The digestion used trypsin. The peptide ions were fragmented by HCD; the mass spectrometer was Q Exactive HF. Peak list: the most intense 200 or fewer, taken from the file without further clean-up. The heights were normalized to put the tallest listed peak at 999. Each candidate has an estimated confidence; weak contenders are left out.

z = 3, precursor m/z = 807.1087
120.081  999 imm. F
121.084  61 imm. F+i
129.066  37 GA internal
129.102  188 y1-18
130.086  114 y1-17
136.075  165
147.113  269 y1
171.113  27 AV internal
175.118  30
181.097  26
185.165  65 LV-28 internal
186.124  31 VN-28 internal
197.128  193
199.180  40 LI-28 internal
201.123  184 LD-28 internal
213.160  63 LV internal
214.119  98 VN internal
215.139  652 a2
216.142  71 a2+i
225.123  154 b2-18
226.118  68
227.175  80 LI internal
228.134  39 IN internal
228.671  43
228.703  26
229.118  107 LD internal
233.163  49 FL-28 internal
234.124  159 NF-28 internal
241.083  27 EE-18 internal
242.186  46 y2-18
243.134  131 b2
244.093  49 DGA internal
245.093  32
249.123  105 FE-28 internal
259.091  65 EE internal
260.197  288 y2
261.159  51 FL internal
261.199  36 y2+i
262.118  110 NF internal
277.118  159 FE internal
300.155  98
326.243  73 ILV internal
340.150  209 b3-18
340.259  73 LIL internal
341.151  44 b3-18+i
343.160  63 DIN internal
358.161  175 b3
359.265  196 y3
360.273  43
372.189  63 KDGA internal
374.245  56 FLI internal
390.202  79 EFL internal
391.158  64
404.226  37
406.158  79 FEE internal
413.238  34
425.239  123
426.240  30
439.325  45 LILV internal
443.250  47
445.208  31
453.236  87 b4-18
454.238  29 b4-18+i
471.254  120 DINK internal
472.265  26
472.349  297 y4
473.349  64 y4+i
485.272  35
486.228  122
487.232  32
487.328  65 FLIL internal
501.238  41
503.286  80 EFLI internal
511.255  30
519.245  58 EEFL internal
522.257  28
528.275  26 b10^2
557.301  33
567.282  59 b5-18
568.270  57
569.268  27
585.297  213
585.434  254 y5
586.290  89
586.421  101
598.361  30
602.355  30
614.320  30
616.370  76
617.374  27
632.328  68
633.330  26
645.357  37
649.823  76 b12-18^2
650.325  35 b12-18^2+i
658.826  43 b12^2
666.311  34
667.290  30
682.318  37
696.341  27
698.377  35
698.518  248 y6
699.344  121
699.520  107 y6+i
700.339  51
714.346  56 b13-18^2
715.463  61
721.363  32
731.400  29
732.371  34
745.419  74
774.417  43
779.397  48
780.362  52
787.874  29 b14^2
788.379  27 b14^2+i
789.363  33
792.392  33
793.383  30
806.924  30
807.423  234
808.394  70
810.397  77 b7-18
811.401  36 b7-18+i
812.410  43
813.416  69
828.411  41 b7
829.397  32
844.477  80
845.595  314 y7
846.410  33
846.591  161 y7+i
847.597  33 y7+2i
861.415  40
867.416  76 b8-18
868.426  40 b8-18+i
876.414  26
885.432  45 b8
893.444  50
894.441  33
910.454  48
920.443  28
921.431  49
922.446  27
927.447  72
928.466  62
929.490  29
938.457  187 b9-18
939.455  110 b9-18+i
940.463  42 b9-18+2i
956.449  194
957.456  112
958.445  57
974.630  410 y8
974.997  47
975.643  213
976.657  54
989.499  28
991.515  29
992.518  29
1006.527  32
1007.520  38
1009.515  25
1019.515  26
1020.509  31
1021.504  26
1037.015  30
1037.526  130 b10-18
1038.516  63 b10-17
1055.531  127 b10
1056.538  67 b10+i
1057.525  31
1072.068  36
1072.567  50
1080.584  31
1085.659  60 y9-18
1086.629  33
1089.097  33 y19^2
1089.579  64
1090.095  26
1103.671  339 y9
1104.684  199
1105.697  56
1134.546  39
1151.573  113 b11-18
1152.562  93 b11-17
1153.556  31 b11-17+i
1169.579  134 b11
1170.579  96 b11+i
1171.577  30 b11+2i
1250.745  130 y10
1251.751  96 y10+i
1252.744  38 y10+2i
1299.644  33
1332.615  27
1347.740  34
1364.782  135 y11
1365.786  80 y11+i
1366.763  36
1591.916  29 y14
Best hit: ELDINKDGAVNFEEFLILVIK [almost certain]
Molecular formula: C112H179N25O34
Precursor mass error: -0.1 ppm
Bonds covered: 15 of 20
Source protein: Protein S100 (S100A8, C3S7K5)
Residues: 57-77